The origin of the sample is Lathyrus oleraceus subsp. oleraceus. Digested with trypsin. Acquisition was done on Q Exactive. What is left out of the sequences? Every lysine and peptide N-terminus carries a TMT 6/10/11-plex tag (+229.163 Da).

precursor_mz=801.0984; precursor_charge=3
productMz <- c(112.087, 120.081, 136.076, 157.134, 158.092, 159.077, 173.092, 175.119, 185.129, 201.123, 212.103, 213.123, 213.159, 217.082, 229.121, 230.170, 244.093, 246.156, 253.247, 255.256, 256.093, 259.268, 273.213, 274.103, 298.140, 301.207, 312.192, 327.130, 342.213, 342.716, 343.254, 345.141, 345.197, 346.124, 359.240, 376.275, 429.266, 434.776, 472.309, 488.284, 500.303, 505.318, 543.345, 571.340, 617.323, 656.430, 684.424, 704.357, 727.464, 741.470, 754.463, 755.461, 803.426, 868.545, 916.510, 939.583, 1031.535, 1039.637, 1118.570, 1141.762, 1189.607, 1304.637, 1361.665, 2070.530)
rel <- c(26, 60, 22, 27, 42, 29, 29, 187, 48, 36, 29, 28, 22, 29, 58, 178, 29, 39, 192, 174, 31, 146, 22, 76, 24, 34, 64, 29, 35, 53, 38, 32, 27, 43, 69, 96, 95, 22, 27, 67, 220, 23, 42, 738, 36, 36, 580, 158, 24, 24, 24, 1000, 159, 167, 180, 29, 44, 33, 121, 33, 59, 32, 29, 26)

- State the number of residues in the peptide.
  A total of 22 residues.

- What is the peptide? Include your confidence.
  {"AQAALALATGDASDIVSEELAR": "99%"}

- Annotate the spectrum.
  175.12 [y1], 246.16 [y2], 359.24 [y3], 488.28 [y4], 617.32 [y5], 704.36 [y6], 803.43 [y7], 916.51 [y8], 1031.54 [y9], 1118.57 [y10], 1189.61 [y11], 1304.64 [y12], 1361.67 [y13], 301.21 [b1], 429.27 [b2], 500.30 [b3], 571.34 [b4], 684.42 [b5], 755.46 [b6], 868.55 [b7], 939.58 [b8], 158.09 [y1-NH3], 342.21 [y3-NH3], 273.21 [a1], 472.31 [a3], 543.35 [a4], 656.43 [a5], 727.46 [a6], 157.13 [internal AL-CO], 159.08 [internal TG], 173.09 [internal AT], 185.13 [internal AL], 213.16 [internal IV], 217.08 [internal SE], 244.09 [internal GDA], 256.09 [internal TGD-H2O], 274.10 [internal TGD], 345.14 [internal ATGD], 346.12 [internal SEE], 112.09 [immonium R-NH3], 230.17 [intact tag]

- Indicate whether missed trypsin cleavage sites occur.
  No.